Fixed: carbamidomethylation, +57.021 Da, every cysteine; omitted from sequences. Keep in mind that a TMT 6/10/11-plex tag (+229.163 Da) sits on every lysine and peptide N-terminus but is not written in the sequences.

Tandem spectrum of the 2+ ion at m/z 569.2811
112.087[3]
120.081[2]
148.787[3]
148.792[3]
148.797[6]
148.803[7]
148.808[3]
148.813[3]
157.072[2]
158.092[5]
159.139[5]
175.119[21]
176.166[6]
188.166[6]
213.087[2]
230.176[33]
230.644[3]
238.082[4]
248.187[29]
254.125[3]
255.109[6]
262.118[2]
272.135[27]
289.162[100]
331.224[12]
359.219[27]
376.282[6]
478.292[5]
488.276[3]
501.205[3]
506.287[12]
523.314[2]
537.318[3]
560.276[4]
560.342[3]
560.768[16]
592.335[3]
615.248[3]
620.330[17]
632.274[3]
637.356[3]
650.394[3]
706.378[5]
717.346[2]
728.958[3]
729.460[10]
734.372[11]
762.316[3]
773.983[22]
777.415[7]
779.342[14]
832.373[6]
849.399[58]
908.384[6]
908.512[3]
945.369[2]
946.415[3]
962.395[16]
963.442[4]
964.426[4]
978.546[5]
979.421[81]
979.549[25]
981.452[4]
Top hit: EFNNDNR
Certainty: 99%
Monoisotopic mass: 1136.5413 Da | Explained intensity: 53% | Protein match: Pyruvate kinase I (pykF, P0AD62) | Protein positions: 344-350 | Species: Escherichia coli | Observed mass: 1136.548 Da | Order taken from the database: none
Identified fragments: 175.12 y1; 289.16 y2; 632.27 y5; 779.34 y6; 359.22 b1; 506.29 b2; 620.33 b3; 734.37 b4; 849.40 b5; 963.44 b6; 158.09 y1-NH3; 272.14 y2-NH3; 501.21 y4-NH3; 615.25 y5-NH3; 762.32 y6-NH3; 488.28 b2-H2O; 717.35 b4-NH3; 832.37 b5-NH3; 946.42 b6-NH3; 331.22 a1; 478.29 a2; 592.34 a3; 706.38 a4; 560.28 p-H2O 2+; 560.77 p-NH3 2+; 262.12 int(FN); 112.09 imm. R-NH3; 120.08 imm. F

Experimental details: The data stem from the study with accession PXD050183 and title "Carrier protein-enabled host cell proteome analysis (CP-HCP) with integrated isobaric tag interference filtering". The analysed material came from Escherichia coli. Sample details: strain: DH5-alpha; material: cell lysate digest; medium: LB broth. Peptides were generated by digestion with trypsin. How were the spectra acquired? On Orbitrap Fusion, using HCD.